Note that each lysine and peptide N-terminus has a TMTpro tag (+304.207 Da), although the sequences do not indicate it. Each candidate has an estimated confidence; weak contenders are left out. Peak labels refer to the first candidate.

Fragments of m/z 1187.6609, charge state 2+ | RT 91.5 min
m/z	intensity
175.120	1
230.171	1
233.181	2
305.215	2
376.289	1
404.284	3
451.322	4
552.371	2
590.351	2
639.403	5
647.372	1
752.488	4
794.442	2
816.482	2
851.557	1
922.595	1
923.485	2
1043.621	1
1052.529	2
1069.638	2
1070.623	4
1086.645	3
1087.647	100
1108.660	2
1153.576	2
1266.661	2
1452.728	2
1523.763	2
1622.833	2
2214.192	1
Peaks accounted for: y1 +K (451.322); y2 +T (552.371); y3 +S (639.403); y4 +I (752.488); y5 +V (851.557); y6 +A (922.595); y8 +GE (1108.660); b1 +V (404.284); b3 +GE (590.351); b4 +G (647.372); b5 +F (794.442); b6 +E (923.485); b7 +E (1052.529); b8 +T (1153.576); b9 +L (1266.661); b11 +GE (1452.728); b12 +A (1523.763); b13 +V (1622.833); a1 (376.289); intact tag (305.215)
Peptide call: VGEGFEETLGEAVISTK
Confidence in the match: 65%
Alternative assignments: VGEGFEETLGEAVLSTK - 35%
Leucine and isoleucine cannot be told apart here.
Observed mass: 2373.307 Da

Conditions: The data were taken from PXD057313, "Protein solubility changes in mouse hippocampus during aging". Sample organism: Mus musculus. Conditions of this sample: run type: fraction series; material: hippocampus; fraction: 40. The sample was digested using trypsin. The mass spectrometer used was Orbitrap Exploris 480, with HCD as the fragmentation method.